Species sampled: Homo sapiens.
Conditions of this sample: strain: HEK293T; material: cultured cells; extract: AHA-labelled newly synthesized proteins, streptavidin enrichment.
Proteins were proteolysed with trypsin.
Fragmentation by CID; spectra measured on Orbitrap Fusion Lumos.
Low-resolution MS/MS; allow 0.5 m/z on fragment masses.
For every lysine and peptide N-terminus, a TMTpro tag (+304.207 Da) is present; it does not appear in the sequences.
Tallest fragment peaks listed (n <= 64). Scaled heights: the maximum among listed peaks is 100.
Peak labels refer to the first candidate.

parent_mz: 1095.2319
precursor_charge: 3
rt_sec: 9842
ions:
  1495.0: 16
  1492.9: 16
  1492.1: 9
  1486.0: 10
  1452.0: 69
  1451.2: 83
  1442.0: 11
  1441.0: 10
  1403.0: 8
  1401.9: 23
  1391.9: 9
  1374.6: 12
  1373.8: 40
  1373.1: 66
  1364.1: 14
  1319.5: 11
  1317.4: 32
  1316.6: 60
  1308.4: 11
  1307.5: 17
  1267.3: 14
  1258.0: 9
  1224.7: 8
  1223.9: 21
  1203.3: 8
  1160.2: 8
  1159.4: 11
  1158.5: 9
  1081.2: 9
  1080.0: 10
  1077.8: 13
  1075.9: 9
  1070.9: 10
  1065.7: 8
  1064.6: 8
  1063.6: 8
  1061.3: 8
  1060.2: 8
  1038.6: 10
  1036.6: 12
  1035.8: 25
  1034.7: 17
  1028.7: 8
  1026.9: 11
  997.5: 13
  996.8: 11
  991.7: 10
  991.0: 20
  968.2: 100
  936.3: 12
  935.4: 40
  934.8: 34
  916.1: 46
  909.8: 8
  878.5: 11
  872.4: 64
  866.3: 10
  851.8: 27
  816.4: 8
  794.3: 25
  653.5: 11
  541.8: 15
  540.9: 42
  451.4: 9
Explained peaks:
- y6, 653.5
- y9 +ESV, 968.2
- b4++, 540.9
- b8++, 794.3
- b9++ +D, 851.8
- b11++ +PA, 935.4
- b13++ +SI, 1035.8
- b18++, 1316.6
- b19++ +L, 1373.1
- b21++ +GV, 1451.2
- b4-NH3, 1063.6
- b21-H2O++, 1442.0
Possible peptides:
1. TELKPDFFDPASIMDESVLGVSMF (0.90)
PTMs: only the fixed ones | Mass error: +1.5 ppm | Explained intensity: 38% | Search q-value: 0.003 | Measured neutral mass: 3282.674 Da